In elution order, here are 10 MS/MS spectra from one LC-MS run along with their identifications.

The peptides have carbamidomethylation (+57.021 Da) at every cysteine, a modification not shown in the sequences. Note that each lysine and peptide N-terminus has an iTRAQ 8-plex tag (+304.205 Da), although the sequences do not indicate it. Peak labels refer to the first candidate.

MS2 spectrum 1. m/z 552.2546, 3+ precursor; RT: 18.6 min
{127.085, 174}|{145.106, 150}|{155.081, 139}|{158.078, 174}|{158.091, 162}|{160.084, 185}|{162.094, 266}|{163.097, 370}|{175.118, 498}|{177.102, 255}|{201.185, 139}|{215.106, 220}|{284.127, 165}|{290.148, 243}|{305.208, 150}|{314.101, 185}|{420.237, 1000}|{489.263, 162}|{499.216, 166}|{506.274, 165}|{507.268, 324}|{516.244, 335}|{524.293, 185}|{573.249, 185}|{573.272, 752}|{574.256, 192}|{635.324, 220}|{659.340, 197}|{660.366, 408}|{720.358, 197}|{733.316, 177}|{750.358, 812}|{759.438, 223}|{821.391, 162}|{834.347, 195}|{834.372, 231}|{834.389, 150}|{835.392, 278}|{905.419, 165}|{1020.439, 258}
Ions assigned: y_1 = 175.118, y_2 = 290.148, y_4 = 516.244, y_5 = 573.272, y_8 = 834.372, y_9 = 905.419, y_10 = 1020.439, b_1 = 420.237, b_2 = 507.268, b_3 = 635.324, b_4 = 750.358, b_5 = 821.391, y_1-NH3 = 158.091, y_4-NH3 = 499.216, b_2-H2O = 489.263, b_4-NH3 = 733.316, internal-GP-CO = 127.085, internal-GP = 155.081
Possible sequences:
#1 DSQDAGGFGPEDR: 0.99
Source protein: Plectin (PYGM, A0ABI7VTX6)
Residues: 1325-1337
Residues whose order the peaks leave open: G6-F8, P10-E11

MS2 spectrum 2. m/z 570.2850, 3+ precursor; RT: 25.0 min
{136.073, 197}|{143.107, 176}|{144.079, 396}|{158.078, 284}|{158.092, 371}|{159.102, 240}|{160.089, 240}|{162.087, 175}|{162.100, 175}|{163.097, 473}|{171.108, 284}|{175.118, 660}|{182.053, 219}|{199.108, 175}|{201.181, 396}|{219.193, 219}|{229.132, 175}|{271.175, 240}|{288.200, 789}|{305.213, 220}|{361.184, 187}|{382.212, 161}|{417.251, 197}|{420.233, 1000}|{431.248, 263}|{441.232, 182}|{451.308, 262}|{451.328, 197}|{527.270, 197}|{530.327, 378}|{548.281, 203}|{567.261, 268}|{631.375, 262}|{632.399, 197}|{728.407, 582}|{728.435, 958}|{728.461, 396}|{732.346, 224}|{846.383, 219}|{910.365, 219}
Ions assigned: y_1 = 175.118, y_2 = 288.200, y_3 = 417.251, y_4 = 530.327, y_5 = 631.375, y_6 = 728.435, b_1 = 420.233, y_1-NH3 = 158.092, y_2-NH3 = 271.175, b_4-CH4SO = 732.346, b_5-CH4SO = 846.383, internal-PTIE = 441.232, intact tag = 305.213
Possible sequences:
#1 DM[+15.9949]NDNAPTIEIR: 0.99
Source protein: Cadherin domain-containing protein (PCDH1, A0ABI8AH08)
Residues: 379-390
Residues whose order the peaks leave open: M2-A6

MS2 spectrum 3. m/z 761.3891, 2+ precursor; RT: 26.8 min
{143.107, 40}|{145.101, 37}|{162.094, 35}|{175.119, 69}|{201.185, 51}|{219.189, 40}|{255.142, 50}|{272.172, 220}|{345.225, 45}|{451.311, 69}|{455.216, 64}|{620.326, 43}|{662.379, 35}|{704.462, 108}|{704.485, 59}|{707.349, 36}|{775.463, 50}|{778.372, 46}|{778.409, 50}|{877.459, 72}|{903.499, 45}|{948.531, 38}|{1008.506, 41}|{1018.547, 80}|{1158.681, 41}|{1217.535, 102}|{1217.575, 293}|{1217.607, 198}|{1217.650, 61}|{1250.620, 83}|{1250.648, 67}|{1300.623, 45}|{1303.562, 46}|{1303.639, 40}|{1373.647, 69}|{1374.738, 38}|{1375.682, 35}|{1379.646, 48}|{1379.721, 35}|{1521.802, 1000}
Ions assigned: y_1 = 175.119, y_2 = 272.172, b_3 = 620.326, b_4 = 707.349, b_6 = 877.459, b_7 = 1008.506, b_9 = 1250.620, y_2-NH3 = 255.142
Possible sequences:
#1 GEESAVMLEPR: 0.99
Source protein: Carboxypeptidase Q (CPQ, A0ABI7ZG94)
Residues: 116-126
Residues whose order the peaks leave open: G1-E3, A5-V6, L8-E9

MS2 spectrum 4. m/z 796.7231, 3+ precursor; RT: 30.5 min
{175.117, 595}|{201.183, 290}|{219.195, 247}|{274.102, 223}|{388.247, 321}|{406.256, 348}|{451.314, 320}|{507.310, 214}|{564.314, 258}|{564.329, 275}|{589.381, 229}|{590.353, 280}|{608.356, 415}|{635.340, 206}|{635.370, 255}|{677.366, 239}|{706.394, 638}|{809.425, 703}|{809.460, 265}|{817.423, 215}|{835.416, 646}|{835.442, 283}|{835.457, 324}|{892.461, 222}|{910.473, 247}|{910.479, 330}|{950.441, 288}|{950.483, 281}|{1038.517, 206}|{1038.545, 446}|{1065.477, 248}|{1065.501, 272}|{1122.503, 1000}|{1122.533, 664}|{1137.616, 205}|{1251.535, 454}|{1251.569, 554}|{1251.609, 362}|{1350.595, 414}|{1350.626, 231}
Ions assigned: y_1 = 175.117, y_4 = 564.314, y_5 = 635.340, y_6 = 706.394, y_7 = 835.442, y_8 = 950.441, y_9 = 1065.477, y_10 = 1122.503, y_11 = 1251.535, y_12 = 1350.626, b_1 = 406.256, b_2 = 507.310, b_3 = 608.356, b_5 = 809.425, b_6 = 910.479, b_7 = 1038.545, b_8 = 1137.616, y_7-H2O = 817.423, b_3-H2O = 590.353, b_4-H2O = 677.366, b_6-H2O = 892.461
Possible sequences:
#1 TTTSNTQVEGDDEAAFLER: 0.99
Source protein: Caldesmon 1 (CALD1, A0ABI7WYJ1)
Residues: 151-169
Residues whose order the peaks leave open: S4-N5, F16-E18

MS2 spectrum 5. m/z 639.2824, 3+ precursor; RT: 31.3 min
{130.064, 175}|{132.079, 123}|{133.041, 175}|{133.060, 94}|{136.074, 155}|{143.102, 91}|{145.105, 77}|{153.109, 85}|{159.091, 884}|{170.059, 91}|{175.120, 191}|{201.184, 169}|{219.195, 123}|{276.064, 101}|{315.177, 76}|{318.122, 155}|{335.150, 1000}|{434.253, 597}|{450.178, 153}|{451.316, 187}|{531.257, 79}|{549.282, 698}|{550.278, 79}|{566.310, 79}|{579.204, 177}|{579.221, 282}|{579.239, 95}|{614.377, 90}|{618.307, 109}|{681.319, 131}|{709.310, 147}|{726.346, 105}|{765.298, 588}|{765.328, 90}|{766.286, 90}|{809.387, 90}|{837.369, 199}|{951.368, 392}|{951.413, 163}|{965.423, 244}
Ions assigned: y_1 = 175.120, y_2 = 335.150, y_3 = 450.178, y_4 = 579.221, y_5 = 765.298, y_6 = 951.368, b_1 = 434.253, b_2 = 549.282, b_3 = 709.310, b_4 = 837.369, b_5 = 965.423, y_2-NH3 = 318.122, a_3 = 681.319, internal-DC = 276.064, imm W = 159.091
Possible sequences:
#1 EDCQQWWEDCR: 0.99
Source protein: Folate receptor-like domain-containing protein (FOLR1, A0ABI8A8Z9)
Residues: 159-169
Residues whose order the peaks leave open: none

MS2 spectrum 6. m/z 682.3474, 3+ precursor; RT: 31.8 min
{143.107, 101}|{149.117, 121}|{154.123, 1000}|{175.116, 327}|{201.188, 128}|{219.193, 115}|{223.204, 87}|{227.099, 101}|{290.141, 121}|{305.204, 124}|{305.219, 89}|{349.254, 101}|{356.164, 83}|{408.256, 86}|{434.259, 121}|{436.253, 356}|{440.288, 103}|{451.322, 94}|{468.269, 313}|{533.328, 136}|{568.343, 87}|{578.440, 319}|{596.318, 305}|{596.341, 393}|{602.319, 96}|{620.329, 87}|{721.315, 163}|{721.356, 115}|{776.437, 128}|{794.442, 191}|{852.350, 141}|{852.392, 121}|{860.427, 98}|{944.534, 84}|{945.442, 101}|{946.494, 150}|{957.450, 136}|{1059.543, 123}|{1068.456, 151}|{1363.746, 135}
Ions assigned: y_1 = 175.116, y_8 = 957.450, b_1 = 436.253, b_3 = 620.329, b_3-H2O = 602.319, a_1 = 408.256
Possible sequences:
#1 MPSIPEEPEQGELER: 0.90
Source protein: Striated muscle enriched protein kinase (SPEG, A0ABI7ZDH5)
Residues: 1169-1183
Residues whose order the peaks leave open: P2-S3, I4-E7, P8-E14

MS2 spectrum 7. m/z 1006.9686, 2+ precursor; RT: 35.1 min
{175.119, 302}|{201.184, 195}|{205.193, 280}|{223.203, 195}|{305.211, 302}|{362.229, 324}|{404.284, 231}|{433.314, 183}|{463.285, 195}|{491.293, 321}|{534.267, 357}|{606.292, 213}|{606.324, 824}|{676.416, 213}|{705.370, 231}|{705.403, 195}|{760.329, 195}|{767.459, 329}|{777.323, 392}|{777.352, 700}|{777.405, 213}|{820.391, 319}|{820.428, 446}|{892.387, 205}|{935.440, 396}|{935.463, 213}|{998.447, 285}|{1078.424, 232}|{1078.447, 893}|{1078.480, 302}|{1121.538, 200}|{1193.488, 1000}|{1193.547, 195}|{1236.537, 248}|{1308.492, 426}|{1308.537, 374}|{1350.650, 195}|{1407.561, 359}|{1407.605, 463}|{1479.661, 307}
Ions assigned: y_1 = 175.119, y_5 = 534.267, y_7 = 777.352, y_8 = 892.387, y_9 = 1078.447, y_10 = 1193.488, y_11 = 1308.492, y_12 = 1407.561, b_1 = 491.293, b_2 = 606.324, b_4 = 820.428, b_5 = 935.440, b_6 = 1121.538, b_7 = 1236.537, b_9 = 1479.661, y_7-NH3 = 760.329, prec-NH3(2+) = 998.447
Possible sequences:
#1 WDVDDWDNENSSAR: 0.90
Source protein: Spectrin beta chain (SPTBN1, A0ABI7VQT8)
Residues: 25-38
Residues whose order the peaks leave open: N8-E9, N10-A13

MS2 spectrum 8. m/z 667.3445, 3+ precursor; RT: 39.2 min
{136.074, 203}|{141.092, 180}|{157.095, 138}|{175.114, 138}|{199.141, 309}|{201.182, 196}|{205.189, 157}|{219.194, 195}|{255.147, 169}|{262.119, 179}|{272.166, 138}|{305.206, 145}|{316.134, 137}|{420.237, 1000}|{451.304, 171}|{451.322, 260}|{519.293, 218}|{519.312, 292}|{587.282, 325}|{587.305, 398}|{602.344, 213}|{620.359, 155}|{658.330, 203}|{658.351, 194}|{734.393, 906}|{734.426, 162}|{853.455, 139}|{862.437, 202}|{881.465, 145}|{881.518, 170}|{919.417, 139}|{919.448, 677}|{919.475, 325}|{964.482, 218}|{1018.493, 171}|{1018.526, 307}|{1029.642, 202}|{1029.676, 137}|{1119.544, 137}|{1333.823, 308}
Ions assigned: y_2 = 272.166, y_5 = 587.305, y_6 = 658.330, y_8 = 862.437, y_9 = 919.448, y_10 = 1018.526, y_11 = 1119.544, b_1 = 420.237, b_2 = 519.312, b_3 = 620.359, b_4 = 734.393, b_5 = 881.465, y_2-NH3 = 255.147, b_3-H2O = 602.344, internal-VG = 157.095, internal-NF = 262.119, internal-PMS = 316.134
Possible sequences:
#1 DVTNFTVGGFAPMSPR: 0.99
Source protein: Transcription elongation factor SPT5 (SUPT5H, A0ABI7X3F3)
Residues: 653-668
Residues whose order the peaks leave open: G9-F10, P12-S14, P15-R16

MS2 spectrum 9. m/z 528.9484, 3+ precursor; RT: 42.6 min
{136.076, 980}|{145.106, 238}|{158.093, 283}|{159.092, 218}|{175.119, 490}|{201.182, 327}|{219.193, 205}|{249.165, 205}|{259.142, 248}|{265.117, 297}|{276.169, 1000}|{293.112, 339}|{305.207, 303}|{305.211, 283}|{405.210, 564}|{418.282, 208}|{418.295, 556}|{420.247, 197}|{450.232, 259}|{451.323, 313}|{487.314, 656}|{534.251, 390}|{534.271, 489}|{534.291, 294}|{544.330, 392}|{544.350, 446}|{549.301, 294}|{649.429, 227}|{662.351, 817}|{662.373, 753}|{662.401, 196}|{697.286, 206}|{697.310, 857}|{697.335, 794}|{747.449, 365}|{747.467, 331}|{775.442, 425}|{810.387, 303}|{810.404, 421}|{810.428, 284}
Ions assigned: y_1 = 175.119, y_4 = 450.232, y_5 = 549.301, y_6 = 662.373, b_1 = 420.247, b_2 = 534.291, y_1-NH3 = 158.093, intact tag = 305.211
Possible sequences:
#1 DNLFEIVTSSR: 0.99
Source protein: PH domain-containing protein (PLEKHA1, A0ABI7X5C5)
Residues: 255-265
Residues whose order the peaks leave open: L3-E5, T8-S10

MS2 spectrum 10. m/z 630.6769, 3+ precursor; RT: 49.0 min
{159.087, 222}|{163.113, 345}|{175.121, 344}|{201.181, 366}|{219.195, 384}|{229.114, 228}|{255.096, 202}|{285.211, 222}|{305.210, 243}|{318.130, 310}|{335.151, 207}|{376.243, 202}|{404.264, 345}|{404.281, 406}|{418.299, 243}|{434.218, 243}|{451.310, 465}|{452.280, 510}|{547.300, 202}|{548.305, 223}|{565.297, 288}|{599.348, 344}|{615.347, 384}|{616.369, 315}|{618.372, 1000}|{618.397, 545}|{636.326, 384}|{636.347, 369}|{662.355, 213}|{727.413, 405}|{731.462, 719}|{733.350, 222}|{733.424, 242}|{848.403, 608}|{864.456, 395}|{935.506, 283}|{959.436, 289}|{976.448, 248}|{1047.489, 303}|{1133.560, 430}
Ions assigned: y_1 = 175.121, y_5 = 615.347, b_2 = 565.297, b_3 = 636.326, b_5 = 864.456
Possible sequences:
#1 MEAVEAVLQPETLR: 0.90
Source protein: Serpin domain-containing protein (SERPINA3, A0ABI7Y170)
Residues: 314-327
Residues whose order the peaks leave open: M1-E2, V4-E5, A6-Q9, P10-L13
Looks chimeric with: VVDLLAQDADIVCR/3 at m/z 631.01, with y_2 = 335.151, y_3 = 434.218, y_4 = 547.300, b_4 = 731.462, y_8 = 976.448, y_9 = 1047.489

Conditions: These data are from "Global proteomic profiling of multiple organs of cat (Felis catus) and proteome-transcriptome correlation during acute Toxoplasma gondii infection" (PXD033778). Sample: Felis catus. Cats were orally infected with Toxoplasma gondii PRU cysts or given PBS, and six organs were harvested on day 7 post-infection. iTRAQ 8-plex proteomics compared infected and control cats in each organ. Sample details: time: 7 days post-infection. Protein digestion was performed with trypsin. Recorded on TripleTOF 5600.